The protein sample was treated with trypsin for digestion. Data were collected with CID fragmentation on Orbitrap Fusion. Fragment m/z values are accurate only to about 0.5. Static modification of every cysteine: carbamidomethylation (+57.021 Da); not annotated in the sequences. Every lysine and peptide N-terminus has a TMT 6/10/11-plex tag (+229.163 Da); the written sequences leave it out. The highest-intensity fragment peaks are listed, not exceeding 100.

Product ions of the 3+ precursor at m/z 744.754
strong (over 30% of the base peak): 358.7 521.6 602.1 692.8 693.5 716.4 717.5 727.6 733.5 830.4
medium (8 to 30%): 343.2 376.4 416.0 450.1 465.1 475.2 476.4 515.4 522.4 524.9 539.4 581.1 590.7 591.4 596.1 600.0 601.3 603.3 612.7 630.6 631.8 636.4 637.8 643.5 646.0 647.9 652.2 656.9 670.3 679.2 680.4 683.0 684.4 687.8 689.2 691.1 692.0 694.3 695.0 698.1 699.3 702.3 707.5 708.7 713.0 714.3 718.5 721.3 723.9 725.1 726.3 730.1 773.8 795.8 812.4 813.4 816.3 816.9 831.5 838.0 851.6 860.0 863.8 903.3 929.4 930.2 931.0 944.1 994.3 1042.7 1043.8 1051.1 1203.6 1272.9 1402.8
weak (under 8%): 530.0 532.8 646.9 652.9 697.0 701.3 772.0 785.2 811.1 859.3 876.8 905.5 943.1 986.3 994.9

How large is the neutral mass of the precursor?
2231.240 Da, obtained as 3 × (m/z − 1.00728).

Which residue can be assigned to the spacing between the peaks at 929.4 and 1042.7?
The difference is 113.3, which corresponds to leucine or isoleucine (L/I), residue mass 113.1.

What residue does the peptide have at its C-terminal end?
K (lysine).

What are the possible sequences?
LVSTLWICSINPENK [almost certain, 99%]

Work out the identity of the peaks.
376.4  y1+
716.4  y4+
358.7  y4++
830.4  y5+
596.1  y8++
343.2  b1+
929.4  b6+
1042.7  b7+
521.6  b7++
602.1  b8++
1402.8  b10+
699.3  y4-NH3+
812.4  y5-H2O+
692.8  b10-H2O++
717.5  y4+ isotope
831.5  y5+ isotope